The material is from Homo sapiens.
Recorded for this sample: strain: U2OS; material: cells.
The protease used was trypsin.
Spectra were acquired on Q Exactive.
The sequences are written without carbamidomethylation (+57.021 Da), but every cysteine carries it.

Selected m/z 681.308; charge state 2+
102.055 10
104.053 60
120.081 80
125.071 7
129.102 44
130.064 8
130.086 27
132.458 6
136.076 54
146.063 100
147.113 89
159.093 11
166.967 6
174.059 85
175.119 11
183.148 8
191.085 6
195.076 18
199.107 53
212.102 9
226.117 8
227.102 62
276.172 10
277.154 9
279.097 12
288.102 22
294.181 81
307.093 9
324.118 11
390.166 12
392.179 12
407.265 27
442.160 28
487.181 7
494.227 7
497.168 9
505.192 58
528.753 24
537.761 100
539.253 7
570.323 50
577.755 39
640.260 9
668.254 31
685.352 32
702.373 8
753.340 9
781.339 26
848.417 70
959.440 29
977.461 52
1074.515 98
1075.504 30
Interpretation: (ac)-MNPEYDYLFK (prob. 99%)
Share of listed intensity explained: 85%; Bond coverage: 9 of 9; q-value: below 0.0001; Order taken from the database: none
What each peak is:
m/z 102.055: imm. E
m/z 104.053: imm. M
m/z 120.081: imm. F
m/z 129.102: y1-18
m/z 130.086: y1-17
m/z 136.076: imm. Y
m/z 146.063: a1
m/z 147.113: y1
m/z 174.059: b1
m/z 199.107: internal-PE-28
m/z 212.102: internal-NP
m/z 227.102: internal-PE
m/z 276.172: y2-18
m/z 277.154: y2-17
m/z 279.097: internal-YD
m/z 288.102: b2
m/z 294.181: y2
m/z 390.166: internal-PEY
m/z 392.179: internal-DYL
m/z 407.265: y3
m/z 442.160: internal-YDY
m/z 497.168: b4-17
m/z 505.192: internal-PEYD
m/z 528.753: y8-18^2
m/z 537.761: y8^2
m/z 539.253: internal-DYLF
m/z 570.323: y4
m/z 668.254: internal-PEYDY
m/z 685.352: y5
m/z 781.339: internal-PEYDYL
m/z 848.417: y6
m/z 977.461: y7
m/z 1074.515: y8